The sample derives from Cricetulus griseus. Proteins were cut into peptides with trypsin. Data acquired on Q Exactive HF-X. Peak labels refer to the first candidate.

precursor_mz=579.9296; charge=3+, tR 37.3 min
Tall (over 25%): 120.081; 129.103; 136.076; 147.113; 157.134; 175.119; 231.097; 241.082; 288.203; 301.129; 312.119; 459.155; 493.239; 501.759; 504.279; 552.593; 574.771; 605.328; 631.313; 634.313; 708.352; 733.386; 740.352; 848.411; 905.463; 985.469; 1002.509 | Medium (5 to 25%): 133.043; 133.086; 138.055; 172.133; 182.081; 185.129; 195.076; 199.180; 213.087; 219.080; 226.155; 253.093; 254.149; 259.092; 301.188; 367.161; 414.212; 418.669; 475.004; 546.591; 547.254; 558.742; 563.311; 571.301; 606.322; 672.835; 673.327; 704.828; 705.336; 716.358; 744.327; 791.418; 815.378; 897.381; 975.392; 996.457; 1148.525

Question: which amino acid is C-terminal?
Arginine, i.e. R.

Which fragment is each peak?
mz,ion
175.119,y1 +R
288.203,y2 +L
504.279,y4 +SE
605.328,y5 +T
733.386,y6 +Q
848.411,y7 +N(deam)
985.469,y8 +H
493.239,y8(2+)
1148.525,y9 +Y
574.771,y9(2+)
631.313,y10(2+) +L
704.828,y11(2+) +M(ox)
740.352,y12(2+) +A
259.092,b2 +EE
716.358,y6-NH3
672.835,y11-CH4SO(2+)
708.352,y12-CH4SO(2+)
241.082,b2-H2O
312.119,b3-H2O
459.155,b4-H2O
231.097,a2
219.080,internal AM(ox)
253.093,internal HN(deam)
301.129,internal YH
414.212,internal LYH
136.076,Y immonium
705.336,y11(2+) 13C

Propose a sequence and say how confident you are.
EEAM(ox)LYHN(deam)QTSELR, 0.99

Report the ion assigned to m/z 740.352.
The ion observed at m/z 740.352 is y12(2+). It represents the last 12 residues (AMLYHNQTSELR), charge 2+.

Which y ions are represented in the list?
y1, y2, y4, y5, y6, y7, y8, y9, y10, y11 and y12.

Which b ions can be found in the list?
b2.